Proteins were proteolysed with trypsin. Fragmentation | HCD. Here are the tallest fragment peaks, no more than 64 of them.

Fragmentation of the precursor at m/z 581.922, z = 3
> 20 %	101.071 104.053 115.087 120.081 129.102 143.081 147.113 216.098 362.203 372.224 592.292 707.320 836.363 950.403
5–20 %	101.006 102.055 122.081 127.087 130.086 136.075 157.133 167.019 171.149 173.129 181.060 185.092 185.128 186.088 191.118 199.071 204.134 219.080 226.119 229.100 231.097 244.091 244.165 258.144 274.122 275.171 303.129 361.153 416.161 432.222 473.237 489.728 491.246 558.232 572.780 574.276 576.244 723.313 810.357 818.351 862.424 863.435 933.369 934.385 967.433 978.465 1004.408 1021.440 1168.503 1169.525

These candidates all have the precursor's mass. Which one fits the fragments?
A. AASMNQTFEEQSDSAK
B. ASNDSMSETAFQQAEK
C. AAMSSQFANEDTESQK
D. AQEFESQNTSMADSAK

Option C. For the b and y ions, the match counts are 3 for A, 1 for B, 15 for C and 4 for D.

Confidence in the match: 99%
Annotated peaks:
120.081: imm F
104.053: imm M
950.403: y8
115.087: a2
707.320: y6
592.292: y5
362.203: y3
147.113: y1
129.102: y1-H2O
143.081: b2
216.098: int. SQ
836.363: y7
101.071: imm Q
130.086: y1-NH3
1021.440: y9
491.246: y4
102.055: imm E
576.244: b6
933.369: y8-NH3
219.080: int. MS
244.091: int. NE
258.144: y2-NH3
1004.408: y9-NH3
275.171: y2
818.351: y7-H2O
231.097: int. TE
1168.503: y10
558.232: b6-H2O
303.129: int. SSQ
186.088: int. AN
723.313: b7
361.153: b4
473.237: y4-H2O
274.122: b3